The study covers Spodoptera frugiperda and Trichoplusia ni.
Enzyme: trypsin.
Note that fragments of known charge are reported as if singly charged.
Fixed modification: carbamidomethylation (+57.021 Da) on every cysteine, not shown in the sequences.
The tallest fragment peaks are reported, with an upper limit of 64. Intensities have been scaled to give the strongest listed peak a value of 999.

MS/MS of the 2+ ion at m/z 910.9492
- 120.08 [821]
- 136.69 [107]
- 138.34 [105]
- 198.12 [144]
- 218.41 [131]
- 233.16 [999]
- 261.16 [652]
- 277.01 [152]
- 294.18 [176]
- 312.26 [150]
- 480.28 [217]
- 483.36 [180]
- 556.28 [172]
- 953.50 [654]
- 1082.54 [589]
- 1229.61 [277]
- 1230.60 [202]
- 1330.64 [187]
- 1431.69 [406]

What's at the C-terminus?
Lysine, written K.

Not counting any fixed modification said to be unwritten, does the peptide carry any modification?
Nope.

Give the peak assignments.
{"y2": 294.18, "y4": 480.28, "y9": 953.50, "y10": 1082.54, "y11": 1229.61, "y12": 1330.64, "y13": 1431.69, "b2": 261.16, "a2": 233.16, "imm. F": 120.08}

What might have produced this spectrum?
FLETTFEGSSELSVFK, almost certain, 99%

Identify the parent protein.
Uncharacterized protein LOC113499402 (LOC113499402, A0A7E5W4Y8, Trichoplusia ni), residues 571 to 586.

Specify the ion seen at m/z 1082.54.
The ion at m/z 1082.54 is y10, corresponding to the last 10 residues (EGSSELSVFK), charge 1+.

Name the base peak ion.
The peak at m/z 233.16 is a2: the first 2 residues (FL), charge 1+, minus CO.